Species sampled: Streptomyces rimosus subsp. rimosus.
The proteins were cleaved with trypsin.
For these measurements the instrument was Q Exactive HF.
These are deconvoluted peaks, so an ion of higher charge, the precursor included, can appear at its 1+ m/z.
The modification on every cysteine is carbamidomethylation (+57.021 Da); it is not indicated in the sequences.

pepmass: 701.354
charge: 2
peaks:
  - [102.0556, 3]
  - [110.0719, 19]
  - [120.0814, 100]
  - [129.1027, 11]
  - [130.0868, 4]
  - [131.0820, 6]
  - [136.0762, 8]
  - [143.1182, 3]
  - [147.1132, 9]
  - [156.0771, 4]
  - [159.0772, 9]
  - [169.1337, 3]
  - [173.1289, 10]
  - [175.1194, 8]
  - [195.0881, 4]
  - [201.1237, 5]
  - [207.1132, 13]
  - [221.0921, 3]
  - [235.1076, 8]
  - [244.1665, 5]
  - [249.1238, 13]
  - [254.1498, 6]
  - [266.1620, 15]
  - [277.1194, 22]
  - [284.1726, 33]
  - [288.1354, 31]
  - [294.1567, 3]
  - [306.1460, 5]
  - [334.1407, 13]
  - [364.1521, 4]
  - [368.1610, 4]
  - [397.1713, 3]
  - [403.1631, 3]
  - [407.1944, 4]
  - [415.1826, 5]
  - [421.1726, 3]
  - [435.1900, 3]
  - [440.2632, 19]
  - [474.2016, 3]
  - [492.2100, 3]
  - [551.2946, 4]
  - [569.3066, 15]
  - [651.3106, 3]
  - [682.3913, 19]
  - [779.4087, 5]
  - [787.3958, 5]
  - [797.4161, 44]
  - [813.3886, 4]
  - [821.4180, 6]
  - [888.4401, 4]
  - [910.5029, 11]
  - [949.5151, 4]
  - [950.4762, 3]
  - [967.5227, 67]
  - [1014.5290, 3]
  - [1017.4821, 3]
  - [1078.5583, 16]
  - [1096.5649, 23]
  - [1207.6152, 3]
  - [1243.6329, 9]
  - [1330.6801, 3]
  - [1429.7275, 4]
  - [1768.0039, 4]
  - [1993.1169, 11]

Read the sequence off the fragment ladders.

The precursor is at m/z 701.354, its charge is 2+, and its neutral mass is 1400.693 Da.

Here is the y series, read from the C-terminus and starting from water plus a proton (19.018):
y1 147.1132: +128.0954 = K
y2 284.1726: +137.0594 = H
y? 440.2632: +156.0906 = a gap that fits R, or G + V (order open)
y? 569.3066: +129.0434 = E
y? 682.3913: +113.0847 = L/I
y? 797.4161: +115.0248 = D
y? 910.5029: +113.0868 = L/I
y? 967.5227: +57.0198 = G
y? 1096.5649: +129.0422 = E
y? 1243.6329: +147.0680 = F
y? 1330.6801: +87.0472 = S
Gap between the last y ion and the whole peptide (MH+): 71.02 = A

The b ladder begins at 1.007 (a proton) and is read from the N-terminus:
b2 159.0772: +158.0699 = a gap that fits A + S, or G + T (order open)
b3 306.1460: +147.0688 = F
b4 435.1900: +129.0440 = E
b5 492.2100: +57.0200 = G

That gives ASFEGLDLE[156.0906]HK; these steps do not settle the rest. L stands for leucine or isoleucine, which have the same mass.

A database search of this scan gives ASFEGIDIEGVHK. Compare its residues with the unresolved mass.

GV accounts for the 156.0906 gap (calc. 156.090).
Its calculated mass is 1400.694 Da, and the precursor gives 1400.693.

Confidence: high
Matched peaks:
y1 +K	147.1132
y2 +H	284.1726
y4 +GV	440.2632
y5 +E	569.3066
y6 +I	682.3913
y7 +D	797.4161
y8 +I	910.5029
y9 +G	967.5227
y10 +E	1096.5649
y11 +F	1243.6329
y12 +S	1330.6801
b2 +AS	159.0772
b3 +F	306.1460
b4 +E	435.1900
b5 +G	492.2100
y1-18	129.1027
y1-17	130.0868
y2-18	266.1620
y5-18	551.2946
y7-18	779.4087
y9-18	949.5151
y10-18	1078.5583
b3-18	288.1354
b5-18	474.2016
a2	131.0820
a4	407.1944
internal SF-28	207.1132
internal SF	235.1076
internal FE-28	249.1238
internal FE	277.1194
internal GVH	294.1567
internal FEG	334.1407
internal SFE	364.1521
internal EGID	415.1826
internal SFEG	421.1726
Imm-E	102.0556
Imm-H	110.0719
Imm-F	120.0814